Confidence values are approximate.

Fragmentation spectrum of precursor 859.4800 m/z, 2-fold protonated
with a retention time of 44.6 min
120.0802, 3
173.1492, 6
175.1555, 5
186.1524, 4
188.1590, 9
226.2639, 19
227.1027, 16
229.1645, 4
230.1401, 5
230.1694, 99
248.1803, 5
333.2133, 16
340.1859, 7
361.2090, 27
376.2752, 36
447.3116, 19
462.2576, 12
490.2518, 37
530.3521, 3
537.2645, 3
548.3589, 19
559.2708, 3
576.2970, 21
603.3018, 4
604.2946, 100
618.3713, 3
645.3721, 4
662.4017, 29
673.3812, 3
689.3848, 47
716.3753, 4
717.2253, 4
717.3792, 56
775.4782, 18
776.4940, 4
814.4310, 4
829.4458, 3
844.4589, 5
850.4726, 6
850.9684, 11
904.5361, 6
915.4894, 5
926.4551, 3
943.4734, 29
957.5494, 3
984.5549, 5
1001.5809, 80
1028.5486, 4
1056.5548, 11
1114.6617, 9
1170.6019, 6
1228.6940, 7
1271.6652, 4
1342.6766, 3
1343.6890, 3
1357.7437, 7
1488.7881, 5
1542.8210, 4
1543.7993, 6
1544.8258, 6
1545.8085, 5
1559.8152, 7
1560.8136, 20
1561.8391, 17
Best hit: (tmt)-MENLPEINTAK(tmt) (confidence 0.99)
PTMs: a TMT 6/10/11-plex tag on the N-terminus and a TMT 6/10/11-plex tag on K11
Elemental formula: C69[13C]8H130N16[15N]2O23S
Precursor error: -1.8 ppm
Explained intensity: 81%
Bond coverage: 10 of 10
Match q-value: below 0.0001
Protein: Disks large-associated protein 5 (DLGAP5, Q15398)
Residues: 290-300
Stretches of unproven order: none
Fragment assignments: 227.1027 -> internal-PE | 230.1694 -> tag ion | 333.2133 -> a(1) | 340.1859 -> internal-LPE | 361.2090 -> b(1) | 376.2752 -> y(1) | 447.3116 -> y(2) | 462.2576 -> a(2) | 490.2518 -> b(2) | 530.3521 -> y(3)-H2O | 548.3589 -> y(3) | 576.2970 -> a(3) | 604.2946 -> b(3) | 645.3721 -> y(4)-NH3 | 662.4017 -> y(4) | 689.3848 -> a(4) | 717.3792 -> b(4) | 775.4782 -> y(5) | 814.4310 -> b(5) | 850.4726 -> parent-H2O++ | 850.9684 -> parent-NH3++ | 904.5361 -> y(6) | 926.4551 -> b(6)-NH3 | 943.4734 -> b(6) | 984.5549 -> y(7)-NH3 | 1001.5809 -> y(7) | 1056.5548 -> b(7) | 1114.6617 -> y(8) | 1170.6019 -> b(8) | 1228.6940 -> y(9) | 1342.6766 -> b(10) | 1343.6890 -> b(10) M+1 | 1357.7437 -> y(10)

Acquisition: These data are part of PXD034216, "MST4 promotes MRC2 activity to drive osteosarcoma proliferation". The origin of the sample is Homo sapiens. Sample conditions: strain: SaOS-2; material: osteosarcoma cells; tmt mix: MST4 overexpression and empty vector control, three replicates each. The protease here was trypsin. Mass spectrometer: Orbitrap Fusion. Fragmentation method: HCD.